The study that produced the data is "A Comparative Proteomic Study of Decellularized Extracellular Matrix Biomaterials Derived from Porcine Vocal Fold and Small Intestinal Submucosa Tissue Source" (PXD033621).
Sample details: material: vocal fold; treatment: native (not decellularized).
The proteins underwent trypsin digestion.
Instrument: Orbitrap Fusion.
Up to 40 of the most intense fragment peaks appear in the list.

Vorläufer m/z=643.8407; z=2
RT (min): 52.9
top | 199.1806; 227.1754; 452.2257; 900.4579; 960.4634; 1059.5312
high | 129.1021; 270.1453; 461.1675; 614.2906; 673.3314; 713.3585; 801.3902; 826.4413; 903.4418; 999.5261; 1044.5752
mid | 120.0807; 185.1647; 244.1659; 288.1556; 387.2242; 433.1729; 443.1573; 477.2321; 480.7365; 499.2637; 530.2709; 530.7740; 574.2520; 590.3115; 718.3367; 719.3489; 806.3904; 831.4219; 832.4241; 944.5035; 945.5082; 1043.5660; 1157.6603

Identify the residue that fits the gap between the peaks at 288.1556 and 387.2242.
Gap: 99.0686 | Match: valine (V) | Residue mass: 99.0684

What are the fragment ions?
y1-H2O = 129.1021 | y2 = 244.1659 | b3-H2O = 270.1453 | b3 = 288.1556 | b4 = 387.2242 | y5 = 673.3314 | y6 = 801.3902 | y7 = 900.4579 | y8 = 999.5261

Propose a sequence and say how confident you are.
TSVVVQWDQPK [confident, 99%]
Likely also present: ILVGPSEIGDASK (2+), giving b2 = 227.1754 | y5 = 477.2321 | y6 = 590.3115 | y8 = 806.3904 | y9 = 903.4418 | y10 = 960.4634 | y11 = 1059.5312